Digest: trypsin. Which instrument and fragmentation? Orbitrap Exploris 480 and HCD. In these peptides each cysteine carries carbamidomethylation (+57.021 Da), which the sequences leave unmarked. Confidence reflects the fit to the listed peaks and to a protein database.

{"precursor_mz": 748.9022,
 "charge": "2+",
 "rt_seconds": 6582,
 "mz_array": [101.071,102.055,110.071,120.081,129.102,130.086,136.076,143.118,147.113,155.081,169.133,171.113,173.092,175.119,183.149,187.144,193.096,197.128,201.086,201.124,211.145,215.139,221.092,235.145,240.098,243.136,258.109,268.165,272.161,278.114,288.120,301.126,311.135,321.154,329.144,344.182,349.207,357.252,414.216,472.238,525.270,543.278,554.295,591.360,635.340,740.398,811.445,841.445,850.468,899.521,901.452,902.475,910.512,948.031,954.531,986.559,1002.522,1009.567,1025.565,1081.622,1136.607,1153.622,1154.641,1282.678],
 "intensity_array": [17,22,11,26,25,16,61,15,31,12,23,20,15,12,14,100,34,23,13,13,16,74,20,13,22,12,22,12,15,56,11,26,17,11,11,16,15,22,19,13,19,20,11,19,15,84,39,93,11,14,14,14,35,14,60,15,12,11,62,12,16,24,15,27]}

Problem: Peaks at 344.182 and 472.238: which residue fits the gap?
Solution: Delta = 128.056; match: glutamine (Q) (residue mass 128.059).

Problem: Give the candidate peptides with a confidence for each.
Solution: TLEQAITPFFTTK
Confidence in the match: 99%

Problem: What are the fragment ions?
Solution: 187.144 = a2; 841.445 = y7; 740.398 = y6; 215.139 = b2; 1025.565 = y9; 954.531 = y8; 147.113 = y1; 1282.678 = y11; 120.081 = Imm-F; 129.102 = y1-18; 1153.622 = y10; 197.128 = b2-18; 102.055 = Imm-E; 240.098 = EQ-18 internal; 258.109 = EQ internal; 543.278 = b5; 525.270 = b5-18; 101.071 = Imm-Q; 311.135 = EQA-18 internal; 344.182 = b3; 1136.607 = y10-17; 130.086 = y1-17; 349.207 = y3; 472.238 = b4; 243.136 = LE internal; 329.144 = EQA internal
Likely interfering peptide: LGTAEVESALVSHNLVSEAAVVGYPHPIK, 4+, precursor 747.65. Ions: 171.113 = b2; 272.161 = b3; 357.252 = y3; 591.360 = y5; 811.445 = y7; 910.512 = y8